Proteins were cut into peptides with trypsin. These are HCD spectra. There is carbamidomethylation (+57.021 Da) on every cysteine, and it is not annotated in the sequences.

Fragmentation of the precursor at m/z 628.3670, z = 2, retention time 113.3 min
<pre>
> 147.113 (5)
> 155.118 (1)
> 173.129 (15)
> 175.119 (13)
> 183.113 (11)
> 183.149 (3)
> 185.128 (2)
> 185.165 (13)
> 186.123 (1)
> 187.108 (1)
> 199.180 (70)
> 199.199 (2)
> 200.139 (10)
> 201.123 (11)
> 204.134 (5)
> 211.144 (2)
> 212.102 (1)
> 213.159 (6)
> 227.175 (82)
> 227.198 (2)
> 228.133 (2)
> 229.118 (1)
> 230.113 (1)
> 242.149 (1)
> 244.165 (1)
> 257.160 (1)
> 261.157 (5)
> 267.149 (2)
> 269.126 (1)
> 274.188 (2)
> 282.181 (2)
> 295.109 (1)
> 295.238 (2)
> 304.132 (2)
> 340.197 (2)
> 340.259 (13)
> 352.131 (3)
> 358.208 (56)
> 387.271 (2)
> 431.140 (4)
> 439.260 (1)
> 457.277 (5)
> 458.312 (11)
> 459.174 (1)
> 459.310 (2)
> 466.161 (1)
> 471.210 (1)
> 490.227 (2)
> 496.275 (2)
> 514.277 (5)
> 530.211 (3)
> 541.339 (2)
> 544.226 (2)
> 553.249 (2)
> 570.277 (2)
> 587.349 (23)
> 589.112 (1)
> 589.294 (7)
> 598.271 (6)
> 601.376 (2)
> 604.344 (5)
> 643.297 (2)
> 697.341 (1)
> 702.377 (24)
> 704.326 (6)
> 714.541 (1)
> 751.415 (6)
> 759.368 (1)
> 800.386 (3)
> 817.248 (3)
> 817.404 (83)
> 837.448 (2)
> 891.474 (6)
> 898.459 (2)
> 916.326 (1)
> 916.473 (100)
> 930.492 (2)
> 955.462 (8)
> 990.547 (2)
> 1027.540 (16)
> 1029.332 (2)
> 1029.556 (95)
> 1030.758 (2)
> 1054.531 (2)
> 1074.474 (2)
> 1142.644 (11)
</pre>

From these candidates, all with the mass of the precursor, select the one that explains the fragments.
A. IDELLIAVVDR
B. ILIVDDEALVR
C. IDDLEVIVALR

(B)
Matched ions (b and y): 3 for A, 12 for B and 4 for C.

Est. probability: 99%
Explained peaks: {"y1 +R": 175.119, "y2 +V": 274.188, "y3 +L": 387.271, "y4 +A": 458.312, "y5 +E": 587.349, "y6 +D": 702.377, "y7 +D": 817.404, "y8 +V": 916.473, "y9 +I": 1029.556, "y10 +L": 1142.644, "b2 +IL": 227.175, "b3 +I": 340.259, "y2-NH3": 257.160, "y8-H2O": 898.459, "a2": 199.180, "int. AL": 185.128, "int. IV-CO": 185.165, "int. IV": 213.159, "int. DDEA": 431.140, "int. VDDE": 459.174}